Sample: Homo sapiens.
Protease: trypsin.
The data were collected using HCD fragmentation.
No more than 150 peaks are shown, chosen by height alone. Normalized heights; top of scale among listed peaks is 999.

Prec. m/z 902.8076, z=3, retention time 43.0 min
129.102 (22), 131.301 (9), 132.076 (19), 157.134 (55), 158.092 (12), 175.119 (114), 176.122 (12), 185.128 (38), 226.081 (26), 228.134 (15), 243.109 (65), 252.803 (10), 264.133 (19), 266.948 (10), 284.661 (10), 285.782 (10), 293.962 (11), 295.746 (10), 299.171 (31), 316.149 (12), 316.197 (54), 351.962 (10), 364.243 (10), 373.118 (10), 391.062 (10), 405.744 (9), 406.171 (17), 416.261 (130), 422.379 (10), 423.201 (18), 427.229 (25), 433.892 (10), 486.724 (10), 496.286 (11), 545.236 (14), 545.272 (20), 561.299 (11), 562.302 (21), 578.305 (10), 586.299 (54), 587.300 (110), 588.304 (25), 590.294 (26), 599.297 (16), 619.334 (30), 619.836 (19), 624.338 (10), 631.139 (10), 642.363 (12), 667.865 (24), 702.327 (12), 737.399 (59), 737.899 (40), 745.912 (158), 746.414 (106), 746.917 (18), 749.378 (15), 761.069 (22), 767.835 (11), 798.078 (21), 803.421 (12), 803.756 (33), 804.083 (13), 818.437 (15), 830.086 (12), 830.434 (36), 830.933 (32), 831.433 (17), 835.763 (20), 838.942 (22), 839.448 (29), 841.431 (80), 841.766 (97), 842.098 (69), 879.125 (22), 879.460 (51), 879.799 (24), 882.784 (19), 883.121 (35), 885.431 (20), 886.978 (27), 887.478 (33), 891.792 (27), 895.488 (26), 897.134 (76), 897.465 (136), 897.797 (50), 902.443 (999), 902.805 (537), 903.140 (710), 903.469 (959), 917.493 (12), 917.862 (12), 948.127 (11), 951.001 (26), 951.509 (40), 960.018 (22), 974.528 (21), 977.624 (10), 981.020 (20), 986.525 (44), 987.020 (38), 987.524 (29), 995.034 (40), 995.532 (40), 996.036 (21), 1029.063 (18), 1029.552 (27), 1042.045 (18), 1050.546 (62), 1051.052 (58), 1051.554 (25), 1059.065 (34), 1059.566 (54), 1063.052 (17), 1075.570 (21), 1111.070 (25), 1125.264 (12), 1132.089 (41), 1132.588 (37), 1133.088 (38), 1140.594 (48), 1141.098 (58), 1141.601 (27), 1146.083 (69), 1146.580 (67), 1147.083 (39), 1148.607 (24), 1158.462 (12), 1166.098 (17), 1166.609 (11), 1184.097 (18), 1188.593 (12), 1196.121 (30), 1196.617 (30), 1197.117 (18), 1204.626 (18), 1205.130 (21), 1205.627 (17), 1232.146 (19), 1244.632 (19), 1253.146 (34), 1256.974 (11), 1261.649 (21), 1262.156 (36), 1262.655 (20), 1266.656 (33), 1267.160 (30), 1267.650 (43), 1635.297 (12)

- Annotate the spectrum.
  903.469: prec+++ iso2, 903.140: prec+++ iso1, 902.805: prec+++, 745.912: y13++, 897.465: prec-NH3+++ iso1, 416.261: y3, 175.119: y1, 746.414: y13++ iso1, 841.766: y22+++ iso1, 841.431: y22+++, 897.134: prec-NH3+++, 1146.083: b21++, 842.098: y22+++ iso2, 1146.580: b21++ iso1, 243.109: NQ internal, 1050.546: y19-NH3++, 737.399: y13-NH3++, 1051.052: y19-NH3++ iso1, 157.134: a2, 1059.566: y19++ iso1, 879.460: y23+++ iso1, 897.797: prec-NH3+++ iso2, 986.525: y18-NH3++, 1132.089: y20-NH3++, 995.034: y18++, 951.509: y17-NH3++ iso1, 995.532: y18++ iso1, 737.899: y13-NH3++ iso1, 1147.083: b21++ iso2, 987.020: y18-NH3++ iso1, 1133.088: y20-NH3++ iso2, 185.128: b2, 1132.588: y20-NH3++ iso1, 830.434: y15-NH3++, 1262.156: y22++ iso1, 1059.065: y19++, 1253.146: y22-NH3++, 803.756: y21+++ iso1, 887.478: y16-NH3++ iso1, 1266.656: b23++, 830.933: y15-NH3++ iso1, 299.171: b3, 619.334: y11++, 1196.617: y21-NH3++ iso1, 1267.160: b23++ iso1, 1196.121: y21-NH3++, 839.448: y15++ iso1, 987.524: y18-NH3++ iso2, 886.978: y16-NH3++, 590.294: b5, 951.001: y17-NH3++, 895.488: y16++, 427.229: b4, 1051.554: y19-NH3++ iso2, 879.799: y23+++ iso2, 879.125: y23+++, 838.942: y15++, 1261.649: y22++, 996.036: y18++ iso2, 1205.130: y21++ iso1, 562.302: y10-NH3++, 1262.655: y22++ iso2, 619.836: y11++ iso1, 1204.626: y21++, 746.917: y13++ iso2, 1197.117: y21-NH3++ iso2, 831.433: y15-NH3++ iso2, 1205.627: y21++ iso2, 406.171: NQY internal, 228.134: LN internal, 176.122: y1 iso1, 803.421: y21+++, 158.092: y1-NH3

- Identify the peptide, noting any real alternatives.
  1) ALNQYQAQLGEPRPGLGPREDIQR - 99%